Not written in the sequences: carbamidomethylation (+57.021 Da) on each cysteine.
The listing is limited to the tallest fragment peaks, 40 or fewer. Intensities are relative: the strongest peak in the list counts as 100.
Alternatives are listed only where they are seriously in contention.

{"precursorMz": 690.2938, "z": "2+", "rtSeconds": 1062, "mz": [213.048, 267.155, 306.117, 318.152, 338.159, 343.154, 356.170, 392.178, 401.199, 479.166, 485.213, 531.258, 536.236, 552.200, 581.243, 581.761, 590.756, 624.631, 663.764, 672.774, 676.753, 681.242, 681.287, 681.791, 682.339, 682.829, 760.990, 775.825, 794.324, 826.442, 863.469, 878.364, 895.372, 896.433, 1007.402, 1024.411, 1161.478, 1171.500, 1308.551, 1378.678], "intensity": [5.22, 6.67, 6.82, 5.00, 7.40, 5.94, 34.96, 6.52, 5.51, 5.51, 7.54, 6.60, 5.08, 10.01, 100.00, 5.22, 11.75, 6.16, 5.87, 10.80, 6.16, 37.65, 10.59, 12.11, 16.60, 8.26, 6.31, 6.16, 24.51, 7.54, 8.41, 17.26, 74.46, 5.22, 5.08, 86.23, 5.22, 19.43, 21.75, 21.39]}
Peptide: AFHETLECCGR
Conf.: near certain, 99%
PTMs: only the fixed ones | Calculated mass: 1378.5758 Da | Precursor mass error: -2.0 ppm | Matched intensity: 66% | Bond coverage: 7 of 10 | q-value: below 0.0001 | Precursor neutral mass: 1378.573 Da | Order not fixed by the main ion series: C8-R11
Explained peaks: y4 = 552.200, y5 = 681.242, y6 = 794.324, y7 = 895.372, y8 = 1024.411, y9 = 1161.478, y9^2+ = 581.243, y10 = 1308.551, b3 = 356.170, b4 = 485.213, y8-17 = 1007.402, b3-18 = 338.159, precursor-18^2+ = 681.287, precursor-18^2+ 13C = 681.791

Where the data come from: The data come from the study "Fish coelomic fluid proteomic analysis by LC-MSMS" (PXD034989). Protease used: trypsin. For these measurements the instrument was timsTOF Pro.